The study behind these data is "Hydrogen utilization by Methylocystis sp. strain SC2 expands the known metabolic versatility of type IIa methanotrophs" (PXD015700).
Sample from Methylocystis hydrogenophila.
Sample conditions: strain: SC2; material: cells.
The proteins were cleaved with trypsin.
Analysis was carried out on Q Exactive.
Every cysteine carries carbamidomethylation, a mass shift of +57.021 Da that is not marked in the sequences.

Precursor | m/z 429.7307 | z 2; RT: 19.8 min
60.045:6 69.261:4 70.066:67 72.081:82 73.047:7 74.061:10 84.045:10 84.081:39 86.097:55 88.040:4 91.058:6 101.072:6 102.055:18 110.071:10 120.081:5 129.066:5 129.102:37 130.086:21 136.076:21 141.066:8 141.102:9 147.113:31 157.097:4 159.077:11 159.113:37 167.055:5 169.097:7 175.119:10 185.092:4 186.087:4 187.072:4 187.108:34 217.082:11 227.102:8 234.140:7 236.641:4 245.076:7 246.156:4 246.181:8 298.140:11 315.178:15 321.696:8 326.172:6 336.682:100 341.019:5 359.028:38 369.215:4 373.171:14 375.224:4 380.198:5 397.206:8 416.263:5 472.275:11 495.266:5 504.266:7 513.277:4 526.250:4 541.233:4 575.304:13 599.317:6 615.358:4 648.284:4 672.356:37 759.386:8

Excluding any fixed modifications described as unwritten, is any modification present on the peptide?
Negative.

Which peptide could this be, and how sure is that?
VSPAEVEK - almost certain, 98%

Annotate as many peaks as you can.
147.113 y1 | 375.224 y3 | 504.266 y4 | 575.304 y5 | 672.356 y6 | 336.682 y6^2 | 759.386 y7 | 380.198 y7^2 | 187.108 b2 | 129.102 y1-H2O | 130.086 y1-NH3 | 169.097 b2-H2O | 159.113 a2 | 157.097 SP-CO internal | 185.092 SP internal | 298.140 PAE internal | 397.206 PAEV internal | 526.250 PAEVE internal | 60.045 imm. S | 70.066 imm. P | 72.081 imm. V | 84.045 imm. E-H2O | 84.081 imm. K-NH3 | 102.055 imm. E

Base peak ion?
The peak at m/z 336.682 is assigned to y6^2, which represents the last 6 residues (PAEVEK), charge 2+.

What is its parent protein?
Acyl--CoA ligase (LMG27198_21490, A0A9W6LS62, Methylocystis echinoides), residues 421 to 428 (not unique: other genes encoding it, 2).